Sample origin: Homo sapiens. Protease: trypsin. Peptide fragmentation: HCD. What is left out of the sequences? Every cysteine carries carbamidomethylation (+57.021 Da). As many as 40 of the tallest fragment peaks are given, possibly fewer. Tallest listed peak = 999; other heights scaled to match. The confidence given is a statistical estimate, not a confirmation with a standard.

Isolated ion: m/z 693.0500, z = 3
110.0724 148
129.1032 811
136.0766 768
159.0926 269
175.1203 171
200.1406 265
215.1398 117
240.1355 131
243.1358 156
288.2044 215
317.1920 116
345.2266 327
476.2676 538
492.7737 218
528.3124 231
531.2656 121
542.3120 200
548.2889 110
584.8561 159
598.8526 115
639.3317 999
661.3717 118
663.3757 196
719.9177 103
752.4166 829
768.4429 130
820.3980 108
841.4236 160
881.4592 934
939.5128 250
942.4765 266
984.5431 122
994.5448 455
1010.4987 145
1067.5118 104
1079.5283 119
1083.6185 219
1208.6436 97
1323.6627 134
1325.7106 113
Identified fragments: 175.1203 [y1 +R], 288.2044 [y2 +I], 345.2266 [y3 +G], 476.2676 [y4 +M], 639.3317 [y5 +Y], 752.4166 [y6 +L], 881.4592 [y7 +E], 994.5448 [y8 +L], 1208.6436 [y10 +DV], 1323.6627 [y11 +D], 939.5128 [y16++], 200.1406 [b2 +AK], 984.5431 [b9], 492.7737 [b9++], 1083.6185 [b10 +V], 542.3120 [b10++], 598.8526 [b11++ +L], 663.3757 [b12++ +E], 719.9177 [b13++ +L], 215.1398 [int(IE-CO)], 243.1358 [int(IE)], 136.0766 [Imm-Y]
Peptide call: AKAIEKIDDVLELYMGIR (90%)
PTMs: none; Monoisotopic mass: 2076.1289 Da; Error: -0.4 ppm; Share of listed intensity explained: 69%; Taxon: Homo sapiens; Order not shown by the fragments: A1-K2, A3-I7